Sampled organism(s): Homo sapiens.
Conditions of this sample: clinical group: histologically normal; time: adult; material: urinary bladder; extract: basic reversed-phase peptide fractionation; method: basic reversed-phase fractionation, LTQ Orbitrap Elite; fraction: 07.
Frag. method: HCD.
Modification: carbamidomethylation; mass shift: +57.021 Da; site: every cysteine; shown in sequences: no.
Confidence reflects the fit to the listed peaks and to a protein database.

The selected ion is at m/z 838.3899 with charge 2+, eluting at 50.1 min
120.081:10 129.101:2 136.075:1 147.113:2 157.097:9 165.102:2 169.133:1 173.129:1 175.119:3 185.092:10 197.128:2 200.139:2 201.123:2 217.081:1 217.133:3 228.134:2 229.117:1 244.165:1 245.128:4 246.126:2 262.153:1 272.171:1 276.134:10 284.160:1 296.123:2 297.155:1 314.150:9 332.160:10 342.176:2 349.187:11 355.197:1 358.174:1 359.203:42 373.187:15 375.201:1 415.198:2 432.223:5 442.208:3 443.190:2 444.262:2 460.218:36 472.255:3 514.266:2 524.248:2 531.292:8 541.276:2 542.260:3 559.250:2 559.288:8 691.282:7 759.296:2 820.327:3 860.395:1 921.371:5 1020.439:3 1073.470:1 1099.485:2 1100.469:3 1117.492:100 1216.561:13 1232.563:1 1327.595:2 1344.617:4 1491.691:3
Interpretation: SPFQVPVTEGCDPSR
Certainty: very strong
Next best: none
Mods: only the fixed ones
Molecular formula: C71H110N20O25S
Calculated mass: 1674.7672 Da
Matched intensity: 89%
Bonds covered: 11 of 14
From protein: Filamin-A (FLNA, P21333)
Protein's organism: Homo sapiens
Annotated peaks: 1117.492 (y10), 359.203 (y3), 460.218 (b4), 373.187 (internal PFQ), 1216.561 (y11), 332.160 (b3), 120.081 (immonium F), 276.134 (internal FQ), 185.092 (b2), 314.150 (b3-H2O), 157.097 (a2), 559.288 (b5), 531.292 (a5), 691.282 (y6), 921.371 (y8), 432.223 (a4), 1344.617 (y12), 245.128 (internal PF), 1491.691 (y13), 175.119 (y1), 217.133 (internal PF-CO), 1100.469 (y10-NH3), 542.260 (b5-NH3), 472.255 (internal PFQV), 1020.439 (y9), 820.327 (y7), 442.208 (b4-H2O), 342.176 (y3-NH3), 559.250 (y10 2+), 228.134 (internal QV), 1099.485 (y10-H2O), 201.123 (internal VT), 443.190 (b4-NH3), 541.276 (b5-H2O), 1327.595 (y12-NH3), 200.139 (internal QV-CO), 197.128 (internal VP), 173.129 (internal VT-CO), 169.133 (internal VP-CO), 375.201 (internal FQV), 262.153 (y2)